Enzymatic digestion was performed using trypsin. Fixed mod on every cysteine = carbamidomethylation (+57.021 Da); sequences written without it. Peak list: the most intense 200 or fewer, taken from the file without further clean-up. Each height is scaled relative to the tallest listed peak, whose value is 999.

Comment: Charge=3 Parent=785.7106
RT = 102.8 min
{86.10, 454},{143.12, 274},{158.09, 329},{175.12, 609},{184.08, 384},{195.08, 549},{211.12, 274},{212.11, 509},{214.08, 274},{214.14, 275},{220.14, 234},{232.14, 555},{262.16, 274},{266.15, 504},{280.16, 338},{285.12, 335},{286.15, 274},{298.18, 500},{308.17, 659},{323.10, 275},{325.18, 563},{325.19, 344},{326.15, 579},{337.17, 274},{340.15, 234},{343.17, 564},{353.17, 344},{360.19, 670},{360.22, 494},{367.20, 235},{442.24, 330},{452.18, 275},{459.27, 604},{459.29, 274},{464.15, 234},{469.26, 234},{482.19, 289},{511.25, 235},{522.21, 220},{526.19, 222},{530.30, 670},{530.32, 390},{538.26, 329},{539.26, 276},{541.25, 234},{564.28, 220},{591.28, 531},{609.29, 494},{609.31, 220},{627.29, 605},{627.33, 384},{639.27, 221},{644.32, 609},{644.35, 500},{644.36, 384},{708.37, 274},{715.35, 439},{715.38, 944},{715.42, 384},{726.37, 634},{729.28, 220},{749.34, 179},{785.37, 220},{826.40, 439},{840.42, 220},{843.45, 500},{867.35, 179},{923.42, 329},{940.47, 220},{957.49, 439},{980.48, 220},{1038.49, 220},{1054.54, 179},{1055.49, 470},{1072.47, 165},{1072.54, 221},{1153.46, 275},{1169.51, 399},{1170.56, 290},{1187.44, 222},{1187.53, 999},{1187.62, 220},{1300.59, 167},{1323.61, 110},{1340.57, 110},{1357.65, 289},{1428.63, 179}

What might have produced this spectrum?
* NPISGSAVNSAGIDN(+0.98)NQANAVQGR (0.90)
* NPISGSAVNSAGIDNN(+0.98)QANAVQGR (0.05)

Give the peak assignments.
[(1187.53, "y11"), (715.38, "y7"), (360.19, "y3"), (530.30, "y5"), (726.37, "b8"), (175.12, "y1"), (459.27, "y4"), (343.17, "y3-NH3"), (232.14, "y2"), (195.08, "b2-NH3"), (644.35, "y6"), (843.45, "y8"), (609.29, "b7-H2O"), (1055.49, "b12"), (715.35, "y22³⁺"), (826.40, "y8-NH3"), (957.49, "y9"), (1169.51, "y11-H2O"), (627.33, "y6-NH3"), (442.24, "y4-NH3"), (158.09, "y1-NH3"), (538.26, "b6-H2O"), (1357.65, "y13"), (708.37, "b8-H2O"), (1072.54, "y22²⁺"), (840.42, "b9"), (940.47, "y9-NH3"), (980.48, "b11-H2O"), (1038.49, "b12-NH3"), (749.34, "y15-H2O²⁺")]